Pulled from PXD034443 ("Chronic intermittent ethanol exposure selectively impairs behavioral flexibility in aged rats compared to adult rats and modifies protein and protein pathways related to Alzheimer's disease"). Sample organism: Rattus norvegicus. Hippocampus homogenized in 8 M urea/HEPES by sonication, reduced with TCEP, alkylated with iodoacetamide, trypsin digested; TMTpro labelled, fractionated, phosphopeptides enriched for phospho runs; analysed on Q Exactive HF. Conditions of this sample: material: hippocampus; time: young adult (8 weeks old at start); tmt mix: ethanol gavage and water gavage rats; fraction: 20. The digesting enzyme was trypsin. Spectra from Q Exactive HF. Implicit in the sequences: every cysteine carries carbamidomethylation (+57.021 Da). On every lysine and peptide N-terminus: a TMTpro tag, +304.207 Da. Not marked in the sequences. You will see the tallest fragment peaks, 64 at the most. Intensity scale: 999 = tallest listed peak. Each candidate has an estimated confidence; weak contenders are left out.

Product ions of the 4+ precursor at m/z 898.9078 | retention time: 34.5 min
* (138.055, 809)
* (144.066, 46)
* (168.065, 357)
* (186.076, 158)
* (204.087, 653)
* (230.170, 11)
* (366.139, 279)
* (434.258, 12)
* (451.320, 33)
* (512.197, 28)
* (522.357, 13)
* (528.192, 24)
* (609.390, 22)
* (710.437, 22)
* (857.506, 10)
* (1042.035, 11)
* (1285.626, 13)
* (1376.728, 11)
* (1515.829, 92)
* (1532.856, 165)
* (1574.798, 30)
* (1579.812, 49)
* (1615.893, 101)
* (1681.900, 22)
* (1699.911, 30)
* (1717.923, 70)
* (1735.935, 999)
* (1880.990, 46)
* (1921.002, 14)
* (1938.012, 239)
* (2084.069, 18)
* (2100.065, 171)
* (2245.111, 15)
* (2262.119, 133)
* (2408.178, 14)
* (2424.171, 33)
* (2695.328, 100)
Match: EQNFTSAK, glycosylated (about 2060 Da of glycan, composition uncertain)
P(correct): 0.90
Competing matches: nothing close
Precursor neutral mass: 3591.602 Da
Assignments:
- HexNAc fragment, 138.06
- HexNAc fragment, 144.07
- HexNAc-2H2O, 168.07
- HexNAc-H2O, 186.08
- HexNAc, 204.09
- HexHexNAc, 366.14
- b1, 434.26
- y1, 451.32
- HexHexNAcFuc, 512.20
- y2, 522.36
- Hex2HexNAc, 528.19
- y3, 609.39
- y4, 710.44
- y5, 857.51
- Y0, 1532.86
- Y1, 1735.94